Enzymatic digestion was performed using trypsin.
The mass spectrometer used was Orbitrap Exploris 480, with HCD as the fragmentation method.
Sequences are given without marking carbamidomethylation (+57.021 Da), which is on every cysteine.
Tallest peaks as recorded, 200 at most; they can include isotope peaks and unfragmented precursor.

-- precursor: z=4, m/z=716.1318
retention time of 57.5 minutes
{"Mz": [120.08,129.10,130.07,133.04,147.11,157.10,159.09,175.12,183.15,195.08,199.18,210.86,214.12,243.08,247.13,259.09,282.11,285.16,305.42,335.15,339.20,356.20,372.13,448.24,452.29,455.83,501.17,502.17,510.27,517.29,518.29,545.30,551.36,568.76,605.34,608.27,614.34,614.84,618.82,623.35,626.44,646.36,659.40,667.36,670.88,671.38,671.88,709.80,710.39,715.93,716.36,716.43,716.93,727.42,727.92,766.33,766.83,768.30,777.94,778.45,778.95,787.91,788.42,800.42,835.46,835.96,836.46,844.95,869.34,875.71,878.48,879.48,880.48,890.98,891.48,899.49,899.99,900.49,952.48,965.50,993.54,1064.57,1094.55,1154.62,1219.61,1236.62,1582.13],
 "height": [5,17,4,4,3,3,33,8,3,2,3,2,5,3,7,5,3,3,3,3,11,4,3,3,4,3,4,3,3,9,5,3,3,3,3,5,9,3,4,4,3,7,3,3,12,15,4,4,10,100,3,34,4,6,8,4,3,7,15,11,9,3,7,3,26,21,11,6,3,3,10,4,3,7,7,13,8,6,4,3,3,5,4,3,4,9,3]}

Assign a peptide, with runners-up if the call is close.
ALTHSISPAWQDTILATVRPADGWVR
Confidence: 99%

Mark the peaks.
159.09 [immonium W], 175.12 [y1], 510.27 [b5], 517.29 [y4], 518.29 [y4 isotope], 605.34 [b6-H2O], 614.34 [y11^2], 614.84 [y11^2 isotope], 623.35 [b6], 670.88 [y12^2], 671.38 [y12^2 isotope], 671.88 [y12^2 2nd isotope], 710.39 [b7], 727.42 [y13^2], 727.92 [y13^2 isotope], 777.94 [y14^2], 778.45 [y14^2 isotope], 778.95 [y14^2 2nd isotope], 800.42 [y7], 835.46 [y15^2], 835.96 [y15^2 isotope], 836.46 [y15^2 2nd isotope], 878.48 [b9], 879.48 [b9 isotope], 880.48 [b9 2nd isotope], 890.98 [y16-NH3^2], 891.48 [y16-NH3^2 isotope], 899.49 [y16^2], 899.99 [y16^2 isotope], 900.49 [y16^2 2nd isotope], 1064.57 [b10]

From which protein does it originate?
Integrator complex subunit 7 (LOC113499914, A0A7E5W6S5), residues 501 to 526.

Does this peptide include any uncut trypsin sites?
The peptide contains none.

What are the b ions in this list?
b5, b6, b7, b9 and b10.